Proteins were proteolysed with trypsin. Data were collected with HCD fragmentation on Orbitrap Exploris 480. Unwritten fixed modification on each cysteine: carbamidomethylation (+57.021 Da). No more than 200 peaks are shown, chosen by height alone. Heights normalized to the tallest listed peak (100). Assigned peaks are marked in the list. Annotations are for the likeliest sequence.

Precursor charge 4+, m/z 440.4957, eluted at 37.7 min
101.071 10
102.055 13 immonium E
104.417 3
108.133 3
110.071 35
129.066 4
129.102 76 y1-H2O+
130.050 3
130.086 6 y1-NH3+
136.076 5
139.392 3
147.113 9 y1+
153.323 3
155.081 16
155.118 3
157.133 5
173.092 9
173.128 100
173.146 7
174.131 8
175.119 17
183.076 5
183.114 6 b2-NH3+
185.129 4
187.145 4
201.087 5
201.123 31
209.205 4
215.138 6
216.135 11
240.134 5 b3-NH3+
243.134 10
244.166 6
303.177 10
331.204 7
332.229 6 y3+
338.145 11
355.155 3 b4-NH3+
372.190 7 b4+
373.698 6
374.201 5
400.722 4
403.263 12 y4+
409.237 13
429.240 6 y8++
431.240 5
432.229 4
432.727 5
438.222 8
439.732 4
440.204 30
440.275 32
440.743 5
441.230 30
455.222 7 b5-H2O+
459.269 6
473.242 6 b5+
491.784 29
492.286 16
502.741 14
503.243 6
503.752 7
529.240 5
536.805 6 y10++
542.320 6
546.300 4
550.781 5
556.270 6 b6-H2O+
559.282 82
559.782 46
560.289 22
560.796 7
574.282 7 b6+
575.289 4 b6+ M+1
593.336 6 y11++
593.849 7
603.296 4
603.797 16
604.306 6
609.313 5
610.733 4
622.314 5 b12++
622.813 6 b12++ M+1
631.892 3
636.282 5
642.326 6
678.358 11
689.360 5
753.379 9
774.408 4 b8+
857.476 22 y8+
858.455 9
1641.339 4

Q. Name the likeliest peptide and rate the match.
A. KAGDTTISKPEDIAGKK
Certainty: 99%